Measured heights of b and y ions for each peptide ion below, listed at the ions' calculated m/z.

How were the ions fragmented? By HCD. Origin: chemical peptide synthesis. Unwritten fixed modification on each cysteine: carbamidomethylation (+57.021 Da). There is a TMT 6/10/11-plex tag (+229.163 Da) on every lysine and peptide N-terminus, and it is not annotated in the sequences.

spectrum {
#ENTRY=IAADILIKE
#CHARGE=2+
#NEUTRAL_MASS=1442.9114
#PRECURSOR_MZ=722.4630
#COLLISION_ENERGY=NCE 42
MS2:
343.2543 / 390 <b1>
414.2914 / 340 <b2>
485.3285 / 100 <b3>
505.3183 / 340 <y2>
600.3555 / 999 <b4>
618.4024 / 210 <y3>
648.9364 / 40 <b8 2+>
713.4395 / 480 <b5>
731.4865 / 200 <y4>
826.5236 / 420 <b6>
844.5705 / 190 <y5>
939.6076 / 140 <b7>
959.5975 / 90 <y6>
1030.6345 / 120 <y7>
1101.6716 / 170 <y8>
}

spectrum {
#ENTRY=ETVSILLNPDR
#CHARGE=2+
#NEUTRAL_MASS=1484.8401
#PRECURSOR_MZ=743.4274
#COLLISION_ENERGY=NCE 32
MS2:
175.1190 / 999 <y1>
359.2128 / 420 <b1>
387.1987 / 230 <y3>
460.2605 / 260 <b2>
501.2416 / 130 <y4>
559.3289 / 260 <b3>
614.3256 / 110 <y5>
646.3609 / 330 <b4>
727.4097 / 230 <y6>
759.4450 / 569 <b5>
840.4938 / 110 <y7>
872.5291 / 629 <b6>
927.5258 / 370 <y8>
985.6131 / 420 <b7>
1026.5942 / 210 <y9>
1099.6560 / 410 <b8>
1127.6418 / 460 <y10>
1311.7357 / 370 <b10>
}

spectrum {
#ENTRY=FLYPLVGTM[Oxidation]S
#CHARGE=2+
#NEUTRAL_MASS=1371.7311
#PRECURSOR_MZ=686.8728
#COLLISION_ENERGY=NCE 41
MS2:
253.0853 / 120 <y2>
354.1329 / 20 <y3>
377.2386 / 330 <b1>
490.3227 / 579 <b2>
653.3860 / 999 <b3>
750.4388 / 100 <b4>
863.5228 / 300 <b5>
962.5912 / 30 <b6>
1019.6127 / 20 <b7>
}

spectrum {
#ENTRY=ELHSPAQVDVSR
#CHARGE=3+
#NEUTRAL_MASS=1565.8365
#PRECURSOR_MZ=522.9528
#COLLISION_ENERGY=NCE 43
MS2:
175.1190 / 260 <y1>
262.1510 / 90 <y2>
305.1815 / 280 <b3 2+>
348.6975 / 220 <b4 2+>
359.2128 / 839 <b1>
361.2194 / 519 <y3>
397.2239 / 100 <b5 2+>
432.7425 / 50 <b6 2+>
436.2352 / 10 <y8 2+>
472.2969 / 999 <b2>
476.2463 / 200 <y4>
575.3148 / 220 <y5>
609.3558 / 210 <b3>
696.3878 / 110 <b4>
703.3734 / 180 <y6>
774.4105 / 260 <y7>
871.4632 / 190 <y8>
958.4952 / 30 <y9>
}

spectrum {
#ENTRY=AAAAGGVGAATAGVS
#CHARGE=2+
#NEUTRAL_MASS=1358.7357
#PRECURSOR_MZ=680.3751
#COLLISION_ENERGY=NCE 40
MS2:
205.1183 / 21 <y2>
301.2073 / 53 <b1>
372.2444 / 74 <b2>
443.2816 / 137 <b3>
514.3187 / 147 <b4>
571.3401 / 116 <b5>
628.3616 / 999 <b6>
727.4300 / 358 <b7>
784.4515 / 431 <b8>
855.4886 / 210 <b9>
926.5257 / 84 <b10>
1027.5734 / 11 <b11>
}

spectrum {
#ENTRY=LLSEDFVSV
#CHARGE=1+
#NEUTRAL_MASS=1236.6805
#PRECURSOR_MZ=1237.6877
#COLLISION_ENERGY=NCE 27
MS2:
343.2543 / 200 <b1>
456.3383 / 290 <b2>
543.3704 / 130 <b3>
672.4130 / 220 <b4>
787.4399 / 769 <b5>
895.4407 / 20 <y8>
934.5083 / 619 <b6>
1033.5768 / 999 <b7>
1120.6088 / 300 <b8>
}

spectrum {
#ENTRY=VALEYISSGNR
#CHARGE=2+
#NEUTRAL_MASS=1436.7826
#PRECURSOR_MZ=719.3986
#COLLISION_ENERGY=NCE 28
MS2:
175.1190 / 330 <y1>
329.2386 / 999 <b1>
346.1833 / 50 <y3>
400.2757 / 440 <b2>
433.2154 / 70 <y4>
513.3598 / 370 <b3>
520.2474 / 200 <y5>
633.3315 / 120 <y6>
642.4024 / 639 <b4>
796.3948 / 509 <y7>
805.4657 / 440 <b5>
918.5498 / 380 <b6>
925.4374 / 300 <y8>
1005.5818 / 160 <b7>
1038.5215 / 340 <y9>
1109.5586 / 849 <y10>
1149.6353 / 60 <b9>
1263.6782 / 110 <b10>
}

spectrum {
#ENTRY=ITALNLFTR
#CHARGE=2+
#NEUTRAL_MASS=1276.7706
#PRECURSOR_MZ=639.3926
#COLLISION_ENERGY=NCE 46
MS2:
175.1190 / 929 <y1>
276.1666 / 140 <y2>
343.2543 / 410 <b1>
423.2350 / 110 <y3>
444.3019 / 420 <b2>
515.3391 / 839 <b3>
536.3191 / 100 <y4>
628.4232 / 749 <b4>
650.3621 / 80 <y5>
742.4661 / 999 <b5>
763.4461 / 90 <y6>
834.4832 / 110 <y7>
855.5501 / 120 <b6>
935.5309 / 220 <y8>
1002.6185 / 20 <b7>
}

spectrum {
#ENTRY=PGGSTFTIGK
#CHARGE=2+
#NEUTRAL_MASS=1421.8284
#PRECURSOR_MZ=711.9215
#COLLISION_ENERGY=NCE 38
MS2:
327.2230 / 60 <b1>
376.2757 / 619 <y1>
384.2444 / 230 <b2>
433.2972 / 999 <y2>
441.2659 / 230 <b3>
528.2979 / 260 <b4>
546.3813 / 350 <y3>
629.3456 / 300 <b5>
647.4290 / 440 <y4>
776.4140 / 320 <b6>
794.4974 / 190 <y5>
877.4617 / 470 <b7>
895.5450 / 130 <y6>
982.5771 / 50 <y7>
990.5458 / 230 <b8>
1039.5985 / 120 <y8>
1047.5673 / 150 <b9>
1096.6200 / 130 <y9>
}

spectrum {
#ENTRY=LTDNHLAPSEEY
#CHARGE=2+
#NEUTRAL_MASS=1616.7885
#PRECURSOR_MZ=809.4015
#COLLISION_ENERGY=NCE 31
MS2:
182.0812 / 90 <y1>
311.1237 / 30 <y2>
343.2543 / 50 <b1>
440.1664 / 20 <y3>
444.3019 / 30 <b2>
462.2610 / 230 <b6 2+>
497.7796 / 350 <b7 2+>
527.1984 / 30 <y4>
546.3060 / 20 <b8 2+>
559.3289 / 360 <b3>
589.8220 / 30 <b9 2+>
624.2512 / 500 <y5>
654.3433 / 60 <b10 2+>
673.3718 / 699 <b4>
695.2883 / 150 <y6>
718.8646 / 100 <b11 2+>
810.4307 / 999 <b5>
923.5148 / 739 <b6>
945.4312 / 10 <y8>
994.5519 / 809 <b7>
1059.4741 / 10 <y9>
1178.6367 / 10 <b9>
}

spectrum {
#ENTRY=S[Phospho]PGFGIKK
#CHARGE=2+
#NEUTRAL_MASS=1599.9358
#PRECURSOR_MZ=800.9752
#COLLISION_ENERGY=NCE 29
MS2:
376.2757 / 150 <y1>
397.1686 / 799 <b1>
452.3232 / 30 <y4 2+>
525.8574 / 20 <y5 2+>
551.2428 / 40 <b3>
602.8945 / 999 <y7 2+>
613.3409 / 60 <b7 2+>
698.3112 / 70 <b4>
733.5336 / 110 <y2>
755.3327 / 40 <b5>
846.6177 / 40 <y3>
868.4167 / 20 <b6>
903.6392 / 140 <y4>
1050.7075 / 60 <y5>
1107.7290 / 30 <y6>
1204.7819 / 609 <y7>
1225.6747 / 20 <b7>
}

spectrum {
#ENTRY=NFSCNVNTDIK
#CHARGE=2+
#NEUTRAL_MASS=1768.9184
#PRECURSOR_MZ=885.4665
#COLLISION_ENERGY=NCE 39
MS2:
344.2131 / 779 <b1>
376.2757 / 789 <y1>
489.3598 / 999 <y2>
491.2816 / 320 <b2>
578.3136 / 250 <b3>
604.3867 / 150 <y3>
705.4344 / 150 <y4>
738.3442 / 130 <b4>
819.4774 / 160 <y5>
852.3871 / 280 <b5>
918.5458 / 40 <y6>
951.4556 / 110 <b6>
1065.4985 / 70 <b7>
1281.5731 / 110 <b9>
1394.6572 / 30 <b10>
}

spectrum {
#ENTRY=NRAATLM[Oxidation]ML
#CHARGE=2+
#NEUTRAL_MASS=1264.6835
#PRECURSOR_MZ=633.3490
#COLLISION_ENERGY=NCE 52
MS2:
132.1019 / 312 <y1>
321.6979 / 333 <b4 2+>
344.2131 / 583 <b1>
372.2217 / 999 <b5 2+>
428.7637 / 395 <b6 2+>
500.3142 / 375 <b2>
571.3514 / 166 <b3>
642.3885 / 270 <b4>
743.4362 / 791 <b5>
856.5202 / 437 <b6>
}